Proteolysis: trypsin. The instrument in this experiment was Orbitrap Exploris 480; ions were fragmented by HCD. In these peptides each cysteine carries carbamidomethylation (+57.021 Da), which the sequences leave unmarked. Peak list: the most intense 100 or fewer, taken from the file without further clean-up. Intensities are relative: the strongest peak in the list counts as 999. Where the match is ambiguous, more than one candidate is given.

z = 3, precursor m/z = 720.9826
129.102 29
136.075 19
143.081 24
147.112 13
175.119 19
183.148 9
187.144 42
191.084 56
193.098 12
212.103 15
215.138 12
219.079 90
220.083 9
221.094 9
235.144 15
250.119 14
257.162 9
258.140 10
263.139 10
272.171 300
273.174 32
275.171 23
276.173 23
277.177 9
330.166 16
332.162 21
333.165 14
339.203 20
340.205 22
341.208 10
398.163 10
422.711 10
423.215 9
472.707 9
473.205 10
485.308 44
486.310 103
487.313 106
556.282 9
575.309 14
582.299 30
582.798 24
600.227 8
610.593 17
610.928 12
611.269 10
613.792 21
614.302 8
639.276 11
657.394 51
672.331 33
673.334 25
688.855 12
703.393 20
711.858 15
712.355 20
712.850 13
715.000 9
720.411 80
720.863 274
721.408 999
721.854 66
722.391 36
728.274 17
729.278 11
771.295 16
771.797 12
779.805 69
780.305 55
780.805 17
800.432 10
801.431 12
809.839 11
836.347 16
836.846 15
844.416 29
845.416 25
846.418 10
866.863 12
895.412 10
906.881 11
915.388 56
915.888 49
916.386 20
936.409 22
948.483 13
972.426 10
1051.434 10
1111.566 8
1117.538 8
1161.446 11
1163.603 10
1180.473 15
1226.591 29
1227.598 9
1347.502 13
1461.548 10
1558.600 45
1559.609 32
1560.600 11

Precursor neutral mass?
2159.926 Da = 3 × (m/z − 1.00728).

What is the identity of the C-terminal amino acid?
Arginine [R].

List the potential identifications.
SMLPNGESDTQQAYHDDPR
Match probability: 99%

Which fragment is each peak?
y1 (175.12) | y2 (272.17) | y5 (639.28) | y14 2+ (809.84) | y15 2+ (866.86) | y16 2+ (915.39) | y16 3+ (610.59) | b2 (219.08) | b3 (332.16) | y16-NH3 2+ (906.88) | a2 (191.08) | internal PNGESD (600.23) | Imm-Y (136.08) | b2 iso1 (220.08) | y2 iso1 (273.17) | y16 3+ iso1 (610.93) | y16 2+ iso1 (915.89) | y16 2+ iso2 (916.39)